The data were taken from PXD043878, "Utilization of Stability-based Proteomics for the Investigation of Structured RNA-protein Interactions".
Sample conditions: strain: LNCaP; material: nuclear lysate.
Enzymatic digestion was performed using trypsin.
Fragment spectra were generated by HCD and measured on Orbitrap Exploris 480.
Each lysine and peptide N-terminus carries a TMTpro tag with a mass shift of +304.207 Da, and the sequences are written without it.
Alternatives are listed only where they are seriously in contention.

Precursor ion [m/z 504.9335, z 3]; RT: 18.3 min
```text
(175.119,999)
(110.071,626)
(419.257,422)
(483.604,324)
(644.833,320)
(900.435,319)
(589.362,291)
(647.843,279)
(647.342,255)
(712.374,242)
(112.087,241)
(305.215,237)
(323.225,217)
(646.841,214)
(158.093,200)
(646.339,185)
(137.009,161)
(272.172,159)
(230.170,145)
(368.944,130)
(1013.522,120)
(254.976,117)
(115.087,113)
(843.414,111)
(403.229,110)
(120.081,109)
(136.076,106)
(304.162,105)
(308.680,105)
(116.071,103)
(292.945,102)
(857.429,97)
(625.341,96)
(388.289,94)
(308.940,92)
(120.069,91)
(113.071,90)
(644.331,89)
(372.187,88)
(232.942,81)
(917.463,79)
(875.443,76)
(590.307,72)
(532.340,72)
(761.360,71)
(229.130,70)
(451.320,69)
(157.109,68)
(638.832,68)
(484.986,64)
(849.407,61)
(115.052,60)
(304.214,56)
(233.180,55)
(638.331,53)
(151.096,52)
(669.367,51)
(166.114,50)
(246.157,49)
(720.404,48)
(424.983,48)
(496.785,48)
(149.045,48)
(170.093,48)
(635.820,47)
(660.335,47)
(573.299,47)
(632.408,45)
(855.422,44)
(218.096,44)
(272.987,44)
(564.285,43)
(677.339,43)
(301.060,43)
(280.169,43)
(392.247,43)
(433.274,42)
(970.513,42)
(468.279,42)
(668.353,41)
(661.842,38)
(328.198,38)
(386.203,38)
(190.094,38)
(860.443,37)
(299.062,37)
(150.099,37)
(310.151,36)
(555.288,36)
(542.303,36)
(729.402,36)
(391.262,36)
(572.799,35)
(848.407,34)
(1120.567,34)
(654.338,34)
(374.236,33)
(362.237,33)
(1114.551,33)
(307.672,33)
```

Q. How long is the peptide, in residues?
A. 10 residues in total.

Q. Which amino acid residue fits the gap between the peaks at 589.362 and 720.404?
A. The two peaks differ by 131.042; this matches methionine (M), residue mass 131.040.

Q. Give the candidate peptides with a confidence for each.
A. NLGMSM[Oxidation]RVER (0.90) or NLGM[Oxidation]SMRVER (0.10)

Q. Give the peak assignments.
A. 175.119 (y1+) | 419.257 (b1+) | 483.604 (p-CH4SO+++) | 589.362 (b3+) | 112.087 (immonium R-NH3) | 305.215 (tag ion) | 158.093 (y1-NH3+) | 403.229 (y3+) | 304.162 (y2+) | 917.463 (y8-CH4SO+) | 532.340 (b2+) | 157.109 (y1-H2O+) | 720.404 (b4+) | 280.169 (y4++) | 386.203 (y3-NH3+) | 860.443 (y7-CH4SO+) | 542.303 (y4-NH3+) | 729.402 (y6-CH4SO+) | 391.262 (a1+)

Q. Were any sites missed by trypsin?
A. Missed cleavage count: 1; located after R7.